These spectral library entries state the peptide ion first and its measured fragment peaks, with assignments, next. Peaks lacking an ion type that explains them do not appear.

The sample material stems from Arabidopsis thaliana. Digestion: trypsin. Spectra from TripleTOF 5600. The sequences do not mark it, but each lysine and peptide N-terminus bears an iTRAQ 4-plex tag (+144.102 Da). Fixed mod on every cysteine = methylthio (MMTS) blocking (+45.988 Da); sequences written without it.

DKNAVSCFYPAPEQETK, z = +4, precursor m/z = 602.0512
291.211 / 100 [y1]; 355.161 / 34 [PEQ internal]; 359.213 / 55 [b4++]; 392.257 / 33 [y2]
408.738 / 21 [b5++]; 429.236 / 18 [y6-H2O++]; 438.232 / 65 [y6++]; 503.291 / 30 [y3-H2O]
521.302 / 47 [y3]; 646.361 / 21 [b3]; 649.359 / 38 [y4]; 681.821 / 58 [b9++]
717.423 / 54 [b4]; 760.399 / 42 [y5-H2O]; 765.859 / 50 [b11++]; 778.413 / 20 [y5]
1199.579 / 83 [b8]
Est. probability: 99%